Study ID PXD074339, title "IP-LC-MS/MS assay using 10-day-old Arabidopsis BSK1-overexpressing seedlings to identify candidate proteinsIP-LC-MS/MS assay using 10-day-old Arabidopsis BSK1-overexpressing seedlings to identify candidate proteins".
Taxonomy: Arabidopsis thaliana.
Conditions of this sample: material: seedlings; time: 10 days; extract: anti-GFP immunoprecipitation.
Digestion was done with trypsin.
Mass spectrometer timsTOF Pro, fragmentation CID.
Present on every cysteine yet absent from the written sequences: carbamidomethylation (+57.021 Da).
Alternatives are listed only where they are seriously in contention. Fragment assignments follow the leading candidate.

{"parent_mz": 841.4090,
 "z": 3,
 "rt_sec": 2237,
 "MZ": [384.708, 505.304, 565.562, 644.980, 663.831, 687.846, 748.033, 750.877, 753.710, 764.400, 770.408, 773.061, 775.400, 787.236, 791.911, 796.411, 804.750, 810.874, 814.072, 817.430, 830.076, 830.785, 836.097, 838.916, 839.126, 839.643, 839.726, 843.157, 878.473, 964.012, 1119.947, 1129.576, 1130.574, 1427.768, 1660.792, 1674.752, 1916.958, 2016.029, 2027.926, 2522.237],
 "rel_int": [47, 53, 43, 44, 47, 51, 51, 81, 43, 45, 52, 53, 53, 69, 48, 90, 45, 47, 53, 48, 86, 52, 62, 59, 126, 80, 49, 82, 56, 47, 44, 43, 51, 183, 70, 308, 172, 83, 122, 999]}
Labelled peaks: 1916.958 [y16], 2016.029 [y17]
Rank 1: YTGGQVYYYPGFQSSVHGDKLR
ID confidence: 60%
Runners-up: none of these [40%]
Neutral mass: 2521.205 Da